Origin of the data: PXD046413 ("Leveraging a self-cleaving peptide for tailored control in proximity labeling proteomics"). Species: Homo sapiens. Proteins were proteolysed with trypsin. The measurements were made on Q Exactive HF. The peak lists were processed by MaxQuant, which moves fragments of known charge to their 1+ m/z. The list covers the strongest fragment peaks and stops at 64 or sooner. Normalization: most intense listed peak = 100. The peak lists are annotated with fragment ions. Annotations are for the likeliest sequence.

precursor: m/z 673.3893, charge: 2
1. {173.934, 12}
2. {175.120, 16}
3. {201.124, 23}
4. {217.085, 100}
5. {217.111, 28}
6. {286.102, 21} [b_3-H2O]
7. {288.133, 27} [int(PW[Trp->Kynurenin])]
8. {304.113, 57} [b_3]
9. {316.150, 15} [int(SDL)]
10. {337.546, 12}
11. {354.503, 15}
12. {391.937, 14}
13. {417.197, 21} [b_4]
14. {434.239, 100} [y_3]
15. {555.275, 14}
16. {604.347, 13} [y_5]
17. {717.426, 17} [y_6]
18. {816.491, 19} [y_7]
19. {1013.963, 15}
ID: TSDLIVLGLPW[Trp->Kynurenin]K
Estimated confidence: good, 85%
Other possibilities: something else, speculative, 15%
Modified residues: oxidation to kynurenine on W11 | Mass error: -0.9 ppm | Intensity explained: 54% | Backbone bonds with an ion: 6 of 11 | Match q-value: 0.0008 | From protein: TAR DNA-binding protein 43 (TARDBP, Q13148) | Position in protein: 103-114 | Measured neutral mass: 1344.764 Da | Order not shown by the fragments: T1-D3, G8-L9, P10-K12